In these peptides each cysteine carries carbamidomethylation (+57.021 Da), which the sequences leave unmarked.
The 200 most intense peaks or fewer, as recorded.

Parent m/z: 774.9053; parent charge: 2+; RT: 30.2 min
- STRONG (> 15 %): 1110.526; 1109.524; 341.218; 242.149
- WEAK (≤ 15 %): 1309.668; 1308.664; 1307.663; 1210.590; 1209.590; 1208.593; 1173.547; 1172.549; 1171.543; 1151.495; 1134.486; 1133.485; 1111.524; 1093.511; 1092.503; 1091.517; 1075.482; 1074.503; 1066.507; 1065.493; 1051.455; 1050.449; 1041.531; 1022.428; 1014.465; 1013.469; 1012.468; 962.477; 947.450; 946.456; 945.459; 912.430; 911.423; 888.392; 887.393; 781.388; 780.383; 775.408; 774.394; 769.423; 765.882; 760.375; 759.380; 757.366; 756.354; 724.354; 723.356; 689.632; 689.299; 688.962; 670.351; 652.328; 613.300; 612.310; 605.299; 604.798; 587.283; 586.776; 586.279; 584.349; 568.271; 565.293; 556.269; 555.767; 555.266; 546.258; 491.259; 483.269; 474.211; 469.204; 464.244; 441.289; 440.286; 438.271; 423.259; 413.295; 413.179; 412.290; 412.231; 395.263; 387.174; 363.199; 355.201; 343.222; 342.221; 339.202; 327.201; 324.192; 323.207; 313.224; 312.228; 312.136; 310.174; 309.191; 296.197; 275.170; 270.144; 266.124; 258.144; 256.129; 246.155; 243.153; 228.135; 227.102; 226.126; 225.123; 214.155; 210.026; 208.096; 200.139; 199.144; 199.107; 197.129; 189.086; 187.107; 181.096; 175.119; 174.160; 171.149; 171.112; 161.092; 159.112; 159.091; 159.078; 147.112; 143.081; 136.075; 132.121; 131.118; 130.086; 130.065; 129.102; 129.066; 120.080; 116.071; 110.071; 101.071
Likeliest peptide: LQVVPTMGASTTSTR 0.99
Modifications: none; Calculated mass: 1547.7977 Da; Mass error: -1.1 ppm; Intensity explained: 82%; Precursor neutral mass: 1547.796 Da; Order not fixed by the main ion series: L1-Q2, S13-T14
Identified fragments:
y11 1109.52
b2 242.15
b3 341.22
y11 iso1 1110.53
b3 iso1 342.22
y12 1208.59
y11++ 555.27
y11 iso2 1111.52
y8 780.38
b4 440.29
y13 1307.66
b2 iso1 243.15
b2-NH3 225.12
a4 412.29
y13 iso1 1308.66
y12 iso1 1209.59
y11++ iso1 555.77
y9 911.42
int. QVV 327.20
y10 1012.47
int. PT 199.11
y11-NH3 1092.50
y12++ 604.80
y11-H2O 1091.52
y8 iso1 781.39
y12++ iso1 605.30
y1 175.12
y6 652.33
int. QV 228.14
int. VV-CO 171.15
y10 iso1 1013.47
y9 iso1 912.43
y13 iso2 1309.67
b3-NH3 324.19
b4 iso1 441.29
a2 214.16
y7 723.36
b4-NH3 423.26
imm(Q) 101.07
y12 iso2 1210.59
int. VVP 296.20
int. PT-CO 171.11
int. VV 199.14
a4 iso1 413.30
y11++ iso2 556.27
a3 313.22
int. GA 129.07
int. QV-CO 200.14
b3 iso2 343.22
y5 565.29
y7 iso1 724.35
int. PT-H2O 181.10
y10 iso2 1014.47
y11-NH3 iso1 1093.51
y11-H2O++ 546.26
y4 464.24
b7 769.42
int. VP 197.13
y3 363.20
int. AS 159.08
b2-NH3 iso1 226.13
b3-H2O 323.21
Likely co-fragmented peptide: STVTTHEMYTPEWFEAHQK (3+, m/z 774.69): y1 147.11, b2 189.09, y2 275.17, y3 412.23, y4 483.27, y5 612.31, b7 756.35, y6 759.38, b8 887.39, y7 945.46, b9 1050.45, y8 1074.50, b10 1151.50

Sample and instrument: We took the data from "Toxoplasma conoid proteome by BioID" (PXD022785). Sample origin: Toxoplasma gondii RH. Conditions of this sample: strain: RH Δku80 TATi; material: tachyzoites; treatment: biotin; dose: 150 µM; time: 24 h; medium: ED1 medium in human foreskin fibroblasts; extract: streptavidin pulldown. Enzyme used for proteolysis: trypsin. The peptides were measured on Q Exactive.